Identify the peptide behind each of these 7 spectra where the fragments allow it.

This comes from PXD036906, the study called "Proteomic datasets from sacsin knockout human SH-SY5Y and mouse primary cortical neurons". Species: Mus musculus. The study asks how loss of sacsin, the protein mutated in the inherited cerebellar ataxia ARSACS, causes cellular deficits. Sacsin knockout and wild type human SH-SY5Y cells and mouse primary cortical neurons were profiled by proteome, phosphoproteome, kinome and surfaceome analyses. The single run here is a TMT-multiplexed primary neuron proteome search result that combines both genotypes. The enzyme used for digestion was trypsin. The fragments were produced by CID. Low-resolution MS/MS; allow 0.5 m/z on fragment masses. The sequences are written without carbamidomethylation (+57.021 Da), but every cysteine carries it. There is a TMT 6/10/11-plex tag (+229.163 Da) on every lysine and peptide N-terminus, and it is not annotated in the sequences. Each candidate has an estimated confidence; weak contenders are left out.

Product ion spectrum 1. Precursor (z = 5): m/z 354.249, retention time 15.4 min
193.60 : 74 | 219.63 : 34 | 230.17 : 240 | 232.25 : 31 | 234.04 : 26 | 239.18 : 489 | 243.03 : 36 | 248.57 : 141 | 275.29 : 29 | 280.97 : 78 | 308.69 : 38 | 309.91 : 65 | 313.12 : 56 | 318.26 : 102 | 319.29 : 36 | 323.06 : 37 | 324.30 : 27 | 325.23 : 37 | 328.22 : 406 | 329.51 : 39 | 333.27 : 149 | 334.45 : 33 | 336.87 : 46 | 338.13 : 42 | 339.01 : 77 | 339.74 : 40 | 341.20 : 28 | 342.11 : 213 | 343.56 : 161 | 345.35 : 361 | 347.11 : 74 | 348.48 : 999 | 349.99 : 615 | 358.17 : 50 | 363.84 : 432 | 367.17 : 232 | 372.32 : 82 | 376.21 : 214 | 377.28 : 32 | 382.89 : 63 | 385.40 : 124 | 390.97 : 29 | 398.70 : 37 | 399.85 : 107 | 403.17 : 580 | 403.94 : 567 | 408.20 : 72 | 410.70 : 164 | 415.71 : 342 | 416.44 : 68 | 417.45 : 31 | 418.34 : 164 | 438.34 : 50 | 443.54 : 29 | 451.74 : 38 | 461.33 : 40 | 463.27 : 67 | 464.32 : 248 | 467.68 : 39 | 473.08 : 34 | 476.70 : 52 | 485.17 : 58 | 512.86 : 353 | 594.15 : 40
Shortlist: {"RKPPPKK": "75%", "another sequence or form": "25%"}
Peak labels: y1+ +K = 376.21, y4++ +PPK = 464.32, y5++ +P = 512.86, b2++ +RK = 372.32, y1+ 13C = 377.28

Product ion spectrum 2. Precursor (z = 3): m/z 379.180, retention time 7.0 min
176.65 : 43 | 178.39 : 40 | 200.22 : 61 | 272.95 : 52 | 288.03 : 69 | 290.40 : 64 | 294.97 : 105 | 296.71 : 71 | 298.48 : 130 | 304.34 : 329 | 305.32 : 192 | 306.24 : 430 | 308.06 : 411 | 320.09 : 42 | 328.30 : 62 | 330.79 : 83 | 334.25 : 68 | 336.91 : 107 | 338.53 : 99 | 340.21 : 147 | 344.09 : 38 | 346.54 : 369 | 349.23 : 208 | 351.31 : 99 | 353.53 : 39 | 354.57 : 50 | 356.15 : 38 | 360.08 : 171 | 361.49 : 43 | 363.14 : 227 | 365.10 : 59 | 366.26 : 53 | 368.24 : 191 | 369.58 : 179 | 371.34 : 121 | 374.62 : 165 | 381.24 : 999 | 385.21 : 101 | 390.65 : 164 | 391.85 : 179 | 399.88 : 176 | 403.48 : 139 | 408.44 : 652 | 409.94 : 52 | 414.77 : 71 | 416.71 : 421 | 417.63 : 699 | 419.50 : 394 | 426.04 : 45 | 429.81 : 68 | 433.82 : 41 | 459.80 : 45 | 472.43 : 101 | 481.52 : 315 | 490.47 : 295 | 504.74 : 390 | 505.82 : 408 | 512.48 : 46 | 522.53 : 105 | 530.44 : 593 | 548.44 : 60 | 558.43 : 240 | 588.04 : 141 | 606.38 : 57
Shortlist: unidentified

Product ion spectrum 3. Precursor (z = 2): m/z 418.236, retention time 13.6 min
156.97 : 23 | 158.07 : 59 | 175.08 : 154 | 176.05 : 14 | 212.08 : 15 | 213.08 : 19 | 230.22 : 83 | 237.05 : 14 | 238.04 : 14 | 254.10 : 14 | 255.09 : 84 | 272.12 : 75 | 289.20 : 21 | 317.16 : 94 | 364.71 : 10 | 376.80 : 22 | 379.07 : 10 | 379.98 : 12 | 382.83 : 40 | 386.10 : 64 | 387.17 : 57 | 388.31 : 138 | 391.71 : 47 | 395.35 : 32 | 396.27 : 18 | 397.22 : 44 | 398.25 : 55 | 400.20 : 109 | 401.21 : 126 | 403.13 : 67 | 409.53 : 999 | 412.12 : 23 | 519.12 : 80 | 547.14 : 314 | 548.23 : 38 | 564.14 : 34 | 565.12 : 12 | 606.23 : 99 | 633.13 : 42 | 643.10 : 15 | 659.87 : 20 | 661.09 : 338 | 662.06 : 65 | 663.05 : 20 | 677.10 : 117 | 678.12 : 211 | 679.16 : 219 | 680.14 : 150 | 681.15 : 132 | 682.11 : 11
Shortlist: unassigned

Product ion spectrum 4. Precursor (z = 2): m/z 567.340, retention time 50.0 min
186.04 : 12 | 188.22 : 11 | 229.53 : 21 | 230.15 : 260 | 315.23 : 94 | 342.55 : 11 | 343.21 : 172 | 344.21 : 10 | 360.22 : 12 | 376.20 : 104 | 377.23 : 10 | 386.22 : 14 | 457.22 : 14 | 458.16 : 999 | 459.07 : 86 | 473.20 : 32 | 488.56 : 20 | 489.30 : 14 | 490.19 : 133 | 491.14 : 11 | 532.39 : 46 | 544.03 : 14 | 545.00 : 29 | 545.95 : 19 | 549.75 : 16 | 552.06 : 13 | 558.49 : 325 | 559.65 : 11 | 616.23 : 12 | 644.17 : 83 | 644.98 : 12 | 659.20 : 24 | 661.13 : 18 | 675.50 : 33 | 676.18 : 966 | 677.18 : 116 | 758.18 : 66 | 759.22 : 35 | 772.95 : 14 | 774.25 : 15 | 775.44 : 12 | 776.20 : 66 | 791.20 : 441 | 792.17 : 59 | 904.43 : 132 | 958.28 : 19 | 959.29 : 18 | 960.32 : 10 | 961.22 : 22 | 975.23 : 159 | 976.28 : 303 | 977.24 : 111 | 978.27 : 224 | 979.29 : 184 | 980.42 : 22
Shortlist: {"LDTLSSLR": "35%", "another sequence or form": "65%"}
Peak labels: y6+ = 676.18, y7+ +D = 791.20, b1+ +L = 343.21, b2+ +D = 458.16, b5+ +TLS = 759.22, y6-NH3+ = 659.20, a1+ = 315.23, a4+ = 644.17, p-H2O++ = 558.49, b2+ 13C = 459.07, y6+ 13C = 677.18, y7+ 13C = 792.17

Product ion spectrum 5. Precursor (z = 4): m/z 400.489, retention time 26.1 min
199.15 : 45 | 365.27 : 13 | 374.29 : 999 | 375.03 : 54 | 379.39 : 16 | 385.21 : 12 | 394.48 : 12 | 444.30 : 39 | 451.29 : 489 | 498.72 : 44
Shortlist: not identified

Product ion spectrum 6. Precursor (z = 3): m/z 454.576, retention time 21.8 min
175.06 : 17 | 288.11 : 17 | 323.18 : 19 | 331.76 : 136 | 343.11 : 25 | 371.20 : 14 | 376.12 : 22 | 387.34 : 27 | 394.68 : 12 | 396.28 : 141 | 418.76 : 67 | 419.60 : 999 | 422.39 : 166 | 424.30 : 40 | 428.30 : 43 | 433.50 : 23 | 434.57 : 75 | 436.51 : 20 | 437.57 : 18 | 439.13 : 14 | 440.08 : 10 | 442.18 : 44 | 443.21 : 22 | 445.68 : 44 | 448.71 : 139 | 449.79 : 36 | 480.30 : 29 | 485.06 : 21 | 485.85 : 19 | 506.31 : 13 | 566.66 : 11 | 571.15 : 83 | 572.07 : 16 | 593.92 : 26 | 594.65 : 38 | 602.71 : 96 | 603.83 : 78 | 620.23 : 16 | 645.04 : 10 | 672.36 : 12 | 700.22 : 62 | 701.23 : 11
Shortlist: {"LVEECNGRR": "55%", "another sequence or form": "45%"}
Peak labels: y5++ = 331.76, y6++ +E = 396.28, b1+ +L = 343.11, b2+ +V = 442.18, b3+ +E = 571.15, b4+ +E = 700.22, p-H2O+++ = 448.71, b3+ 13C = 572.07, b4+ 13C = 701.23

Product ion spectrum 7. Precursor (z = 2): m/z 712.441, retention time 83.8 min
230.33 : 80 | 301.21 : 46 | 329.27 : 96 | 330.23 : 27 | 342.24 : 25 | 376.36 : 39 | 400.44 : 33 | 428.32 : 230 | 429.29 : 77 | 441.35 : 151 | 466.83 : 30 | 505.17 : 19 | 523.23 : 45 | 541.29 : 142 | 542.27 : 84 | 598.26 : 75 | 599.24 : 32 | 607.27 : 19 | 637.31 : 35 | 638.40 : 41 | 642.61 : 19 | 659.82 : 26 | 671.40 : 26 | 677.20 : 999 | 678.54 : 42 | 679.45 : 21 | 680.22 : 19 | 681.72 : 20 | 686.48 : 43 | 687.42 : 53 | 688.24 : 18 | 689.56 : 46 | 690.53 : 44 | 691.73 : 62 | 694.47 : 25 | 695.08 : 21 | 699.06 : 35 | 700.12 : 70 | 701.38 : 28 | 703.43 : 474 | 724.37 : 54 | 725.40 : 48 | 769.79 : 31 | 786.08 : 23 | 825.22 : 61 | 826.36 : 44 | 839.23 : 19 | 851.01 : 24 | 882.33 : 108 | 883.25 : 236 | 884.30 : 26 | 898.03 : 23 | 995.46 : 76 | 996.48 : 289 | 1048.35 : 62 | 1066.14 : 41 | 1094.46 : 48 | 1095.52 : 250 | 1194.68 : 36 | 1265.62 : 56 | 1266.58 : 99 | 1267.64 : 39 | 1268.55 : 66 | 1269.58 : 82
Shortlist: unknown